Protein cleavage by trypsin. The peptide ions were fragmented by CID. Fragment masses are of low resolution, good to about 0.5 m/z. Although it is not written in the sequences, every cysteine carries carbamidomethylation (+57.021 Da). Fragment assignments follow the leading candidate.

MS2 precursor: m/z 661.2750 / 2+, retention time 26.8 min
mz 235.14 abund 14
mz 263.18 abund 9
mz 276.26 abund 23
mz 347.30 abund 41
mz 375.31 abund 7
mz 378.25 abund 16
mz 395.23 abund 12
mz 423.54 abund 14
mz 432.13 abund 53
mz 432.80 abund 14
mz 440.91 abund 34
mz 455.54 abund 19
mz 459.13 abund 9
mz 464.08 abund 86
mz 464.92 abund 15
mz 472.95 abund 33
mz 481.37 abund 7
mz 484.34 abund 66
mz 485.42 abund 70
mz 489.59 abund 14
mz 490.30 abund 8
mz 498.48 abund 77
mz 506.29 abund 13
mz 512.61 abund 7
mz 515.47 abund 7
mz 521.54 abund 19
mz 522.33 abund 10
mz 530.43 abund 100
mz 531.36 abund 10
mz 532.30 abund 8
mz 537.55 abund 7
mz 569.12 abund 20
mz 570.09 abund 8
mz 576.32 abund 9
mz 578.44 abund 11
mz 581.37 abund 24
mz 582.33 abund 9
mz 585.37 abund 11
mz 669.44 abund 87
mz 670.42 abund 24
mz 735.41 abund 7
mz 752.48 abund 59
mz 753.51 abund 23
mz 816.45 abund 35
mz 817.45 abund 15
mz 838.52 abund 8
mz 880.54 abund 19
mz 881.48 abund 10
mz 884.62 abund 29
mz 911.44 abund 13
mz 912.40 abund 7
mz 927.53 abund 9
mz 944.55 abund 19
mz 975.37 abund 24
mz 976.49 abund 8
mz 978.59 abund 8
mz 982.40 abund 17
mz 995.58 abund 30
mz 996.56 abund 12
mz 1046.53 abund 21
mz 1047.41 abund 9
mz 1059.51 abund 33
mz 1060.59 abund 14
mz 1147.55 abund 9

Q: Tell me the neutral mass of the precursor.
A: M = (m/z − 1.00728) × 2 = 1320.535 Da.

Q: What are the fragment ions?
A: 276.26 is y2 +TR, 347.30 is y3 +A, 484.34 is y4 +H, 669.44 is y6 +AN, 816.45 is y7 +M(+15.99), 944.55 is y8 +Q, 472.95 is y8 2+, 1059.51 is y9 +D, 530.43 is y9 2+, 263.18 is b2 +MM, 378.25 is b3 +D, 506.29 is b4 +Q, 838.52 is b7 +M(+15.99)AN, 975.37 is b8 +H, 1046.53 is b9 +A, 1147.55 is b10 +T, 581.37 is y5-NH3, 927.53 is y8-NH3, 235.14 is a2, 582.33 is y5-NH3 M+1, 670.42 is y6 M+1, 817.45 is y7 M+1, 976.49 is b8 M+1, 1047.41 is b9 M+1, 1060.59 is y9 M+1

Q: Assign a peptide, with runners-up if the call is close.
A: MMDQM(+15.99)ANHATR - confident

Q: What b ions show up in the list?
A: b2, b3, b4, b7, b8, b9 and b10.

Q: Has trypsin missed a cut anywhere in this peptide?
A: No missed cleavages.

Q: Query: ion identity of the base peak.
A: m/z 530.43 corresponds to y9 2+, i.e. the last 9 residues (DQMANHATR), charge 2+.

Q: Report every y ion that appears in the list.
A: y2, y3, y4, y6, y7, y8 and y9.